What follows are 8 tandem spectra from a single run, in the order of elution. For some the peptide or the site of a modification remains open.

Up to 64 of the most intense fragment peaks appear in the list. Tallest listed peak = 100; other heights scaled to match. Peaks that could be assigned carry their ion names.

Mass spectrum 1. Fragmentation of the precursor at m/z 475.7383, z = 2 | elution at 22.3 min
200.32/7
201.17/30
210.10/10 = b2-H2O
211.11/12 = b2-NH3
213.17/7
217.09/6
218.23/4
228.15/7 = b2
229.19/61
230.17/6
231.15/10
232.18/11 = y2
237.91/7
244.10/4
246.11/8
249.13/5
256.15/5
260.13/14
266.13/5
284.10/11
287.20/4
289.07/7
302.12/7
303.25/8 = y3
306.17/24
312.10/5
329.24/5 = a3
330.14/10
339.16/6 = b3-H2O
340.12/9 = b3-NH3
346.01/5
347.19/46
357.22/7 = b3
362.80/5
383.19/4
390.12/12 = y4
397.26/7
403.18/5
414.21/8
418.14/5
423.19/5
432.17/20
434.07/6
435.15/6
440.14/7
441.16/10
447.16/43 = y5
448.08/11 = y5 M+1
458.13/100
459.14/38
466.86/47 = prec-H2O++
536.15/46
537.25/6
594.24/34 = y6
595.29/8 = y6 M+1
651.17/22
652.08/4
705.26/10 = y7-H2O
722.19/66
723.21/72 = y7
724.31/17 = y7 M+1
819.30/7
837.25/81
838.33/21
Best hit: QVEFGSAGR, probable, 95%
Intensity explained: 30% | Stretches of unproven order: Q1-V2, G8-R9

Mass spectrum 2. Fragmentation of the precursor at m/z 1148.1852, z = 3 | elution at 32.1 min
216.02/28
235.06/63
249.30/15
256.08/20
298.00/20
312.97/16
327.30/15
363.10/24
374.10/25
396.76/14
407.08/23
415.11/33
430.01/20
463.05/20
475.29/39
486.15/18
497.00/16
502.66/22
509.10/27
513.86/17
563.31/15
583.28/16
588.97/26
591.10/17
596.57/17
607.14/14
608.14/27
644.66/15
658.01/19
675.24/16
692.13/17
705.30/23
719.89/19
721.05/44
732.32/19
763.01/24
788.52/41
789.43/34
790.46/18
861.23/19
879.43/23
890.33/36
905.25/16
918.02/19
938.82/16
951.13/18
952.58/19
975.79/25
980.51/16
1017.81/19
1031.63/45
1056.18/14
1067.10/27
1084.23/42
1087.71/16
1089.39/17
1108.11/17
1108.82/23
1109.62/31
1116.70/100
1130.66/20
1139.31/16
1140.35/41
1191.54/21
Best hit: not identified

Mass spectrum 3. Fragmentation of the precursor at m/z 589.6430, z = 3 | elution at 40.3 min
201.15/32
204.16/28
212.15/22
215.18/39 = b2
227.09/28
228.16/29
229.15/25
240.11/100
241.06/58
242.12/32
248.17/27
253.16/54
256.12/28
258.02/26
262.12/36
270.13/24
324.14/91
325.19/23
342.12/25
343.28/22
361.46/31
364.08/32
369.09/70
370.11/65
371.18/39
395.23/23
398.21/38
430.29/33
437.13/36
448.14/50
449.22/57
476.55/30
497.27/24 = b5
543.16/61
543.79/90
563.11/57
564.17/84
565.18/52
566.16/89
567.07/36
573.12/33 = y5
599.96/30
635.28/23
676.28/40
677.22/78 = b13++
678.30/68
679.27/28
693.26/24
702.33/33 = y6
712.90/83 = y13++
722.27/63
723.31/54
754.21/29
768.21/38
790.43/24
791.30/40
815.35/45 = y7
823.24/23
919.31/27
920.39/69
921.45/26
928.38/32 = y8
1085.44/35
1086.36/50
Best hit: TLQPGDQVILEASHMK, probable, 90%
Intensity explained: 13% | Taxon: Bacillus subtilis | Stretches of unproven order: T1-L2, P4-G5, D6-V8, A12-S13, H14-K16

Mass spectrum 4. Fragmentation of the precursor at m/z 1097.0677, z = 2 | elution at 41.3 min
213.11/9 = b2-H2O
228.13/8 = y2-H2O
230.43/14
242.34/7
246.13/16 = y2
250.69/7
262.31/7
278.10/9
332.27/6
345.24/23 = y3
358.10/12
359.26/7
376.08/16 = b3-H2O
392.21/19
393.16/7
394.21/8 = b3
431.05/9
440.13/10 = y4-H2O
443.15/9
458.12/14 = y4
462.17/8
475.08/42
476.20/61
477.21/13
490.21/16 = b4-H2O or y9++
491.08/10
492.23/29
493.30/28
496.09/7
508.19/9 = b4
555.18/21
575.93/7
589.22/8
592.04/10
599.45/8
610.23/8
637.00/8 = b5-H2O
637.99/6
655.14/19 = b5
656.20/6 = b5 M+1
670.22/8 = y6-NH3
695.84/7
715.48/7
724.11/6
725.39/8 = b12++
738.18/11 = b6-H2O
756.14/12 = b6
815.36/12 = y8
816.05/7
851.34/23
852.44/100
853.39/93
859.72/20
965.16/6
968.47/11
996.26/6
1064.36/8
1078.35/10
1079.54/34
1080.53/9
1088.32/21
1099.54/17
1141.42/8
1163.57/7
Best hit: ETYNFTKPYAYAGTQIVVK, confident, 98%
Intensity explained: 22% | Taxon: Bacillus subtilis | Stretches of unproven order: E1-Y3, K7-Y11, G13-Q15, V18-K19

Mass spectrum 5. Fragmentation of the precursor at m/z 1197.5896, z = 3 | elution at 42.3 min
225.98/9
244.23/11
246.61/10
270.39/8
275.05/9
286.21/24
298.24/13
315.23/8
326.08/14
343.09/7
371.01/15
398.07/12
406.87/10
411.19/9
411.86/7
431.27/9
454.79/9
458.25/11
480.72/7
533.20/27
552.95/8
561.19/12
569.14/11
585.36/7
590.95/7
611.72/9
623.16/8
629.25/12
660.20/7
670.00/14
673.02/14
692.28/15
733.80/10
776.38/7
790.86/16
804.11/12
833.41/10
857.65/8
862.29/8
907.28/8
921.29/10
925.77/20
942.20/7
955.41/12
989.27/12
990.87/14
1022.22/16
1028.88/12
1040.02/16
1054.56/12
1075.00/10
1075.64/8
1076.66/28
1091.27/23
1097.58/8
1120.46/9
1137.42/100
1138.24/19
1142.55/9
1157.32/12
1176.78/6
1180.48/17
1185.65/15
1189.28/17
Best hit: unassigned

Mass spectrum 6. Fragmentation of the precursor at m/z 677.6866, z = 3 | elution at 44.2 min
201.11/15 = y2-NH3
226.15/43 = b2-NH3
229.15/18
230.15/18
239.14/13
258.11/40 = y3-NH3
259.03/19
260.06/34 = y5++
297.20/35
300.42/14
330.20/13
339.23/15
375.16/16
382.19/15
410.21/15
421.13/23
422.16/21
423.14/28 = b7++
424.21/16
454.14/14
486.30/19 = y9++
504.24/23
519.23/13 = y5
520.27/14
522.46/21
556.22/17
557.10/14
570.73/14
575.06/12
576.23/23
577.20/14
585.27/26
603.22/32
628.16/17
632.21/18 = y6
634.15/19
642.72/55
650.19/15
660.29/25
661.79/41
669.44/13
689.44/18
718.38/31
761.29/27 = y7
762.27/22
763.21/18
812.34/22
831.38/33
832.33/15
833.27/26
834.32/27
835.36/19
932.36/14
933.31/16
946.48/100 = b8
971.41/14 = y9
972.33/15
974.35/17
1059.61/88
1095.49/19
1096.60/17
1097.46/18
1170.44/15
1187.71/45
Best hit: QNHQHISTNPLELMIGAK, possible, 50%

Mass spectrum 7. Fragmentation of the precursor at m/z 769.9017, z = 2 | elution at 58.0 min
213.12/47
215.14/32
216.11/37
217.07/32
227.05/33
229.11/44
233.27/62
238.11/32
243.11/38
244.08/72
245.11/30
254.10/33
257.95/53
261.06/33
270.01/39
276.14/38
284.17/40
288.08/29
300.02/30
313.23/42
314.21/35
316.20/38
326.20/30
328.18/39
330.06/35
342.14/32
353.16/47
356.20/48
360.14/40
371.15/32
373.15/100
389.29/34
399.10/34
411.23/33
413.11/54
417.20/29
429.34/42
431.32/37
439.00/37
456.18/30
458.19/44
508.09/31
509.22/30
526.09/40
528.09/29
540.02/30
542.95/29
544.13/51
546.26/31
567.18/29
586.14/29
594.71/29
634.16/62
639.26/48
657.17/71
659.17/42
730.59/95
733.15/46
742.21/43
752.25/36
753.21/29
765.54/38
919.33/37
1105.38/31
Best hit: unassigned

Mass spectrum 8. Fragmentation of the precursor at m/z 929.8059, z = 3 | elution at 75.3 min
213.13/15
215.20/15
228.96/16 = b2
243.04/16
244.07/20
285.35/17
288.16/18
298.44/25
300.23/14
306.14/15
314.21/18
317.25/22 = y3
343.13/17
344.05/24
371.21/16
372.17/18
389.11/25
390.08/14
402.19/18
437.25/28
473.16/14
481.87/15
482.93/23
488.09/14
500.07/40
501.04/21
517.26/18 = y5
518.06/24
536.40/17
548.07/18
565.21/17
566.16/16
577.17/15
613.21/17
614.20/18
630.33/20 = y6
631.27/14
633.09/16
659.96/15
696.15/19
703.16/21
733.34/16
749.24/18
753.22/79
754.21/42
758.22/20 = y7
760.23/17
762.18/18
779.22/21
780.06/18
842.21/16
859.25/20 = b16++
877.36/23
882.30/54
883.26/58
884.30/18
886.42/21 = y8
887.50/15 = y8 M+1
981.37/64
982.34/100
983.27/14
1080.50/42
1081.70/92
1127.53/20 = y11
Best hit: IDTSGWALMEVNDLDGALQQIEAGLK, likely, 80%

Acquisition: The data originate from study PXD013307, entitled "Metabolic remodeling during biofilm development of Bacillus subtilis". In terms of species, the sample is from Bacillus subtilis subsp. subtilis NCIB 3610 = ATCC 6051 = DSM 10. Time-resolved study of metabolic remodeling during pellicle biofilm development in Bacillus subtilis, combining metabolomics, transcriptomics and proteomics. Biofilm cells were sampled at time points from 8 to 32 hours of growth; these runs are proteomic analyses of late biofilm time points. The sample: strain: NCIB 3610; material: pellicle biofilm cells; time: 32 h. Protease: trypsin. Fragmentation mode: HCD. Fragments were measured at unit resolution, so match them within 0.5 m/z.